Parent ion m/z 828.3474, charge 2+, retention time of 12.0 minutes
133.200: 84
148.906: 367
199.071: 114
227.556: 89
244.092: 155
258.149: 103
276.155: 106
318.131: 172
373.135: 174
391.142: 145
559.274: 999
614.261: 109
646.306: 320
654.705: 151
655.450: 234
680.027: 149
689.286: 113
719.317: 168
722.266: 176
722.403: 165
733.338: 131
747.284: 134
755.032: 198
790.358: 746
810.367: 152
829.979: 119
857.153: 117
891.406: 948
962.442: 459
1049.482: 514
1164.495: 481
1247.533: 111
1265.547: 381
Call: SSSETDSATGSSPGEEK
Probability: 99%
Modifications: none
Molecular formula: C63H102N18O34
Calculated mass: 1654.6806 Da
Error: -0.2 ppm
Share of listed intensity explained: 72%
Cleavages seen: 10 of 16
Observed mass: 1654.680 Da
Residues whose order the peaks leave open: S1-E4, P13-E15, E16-K17
Peak labels: y5 at 559.274, y9 at 891.406, y8 at 790.358, y11 at 1049.482, y12 at 1164.495, y10 at 962.442, y13 at 1265.547, y6 at 646.306, b4-H2O at 373.135, int. SET at 318.131, b3-H2O at 244.092, b4 at 391.142, b8-H2O at 747.284, y7 at 733.338, y14-NH3 2+ at 689.286, y13-H2O at 1247.533, y2 at 276.155, y2-H2O at 258.149

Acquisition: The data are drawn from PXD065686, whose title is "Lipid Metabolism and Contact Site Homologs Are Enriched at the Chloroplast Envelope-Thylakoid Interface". The sample was sourced from Lathyrus oleraceus. Sample conditions: material: chloroplast membrane fraction; extract: sucrose gradient membrane fraction, in-gel tryptic digest. The proteins were cleaved with trypsin. Instrument for these spectra: Orbitrap Eclipse.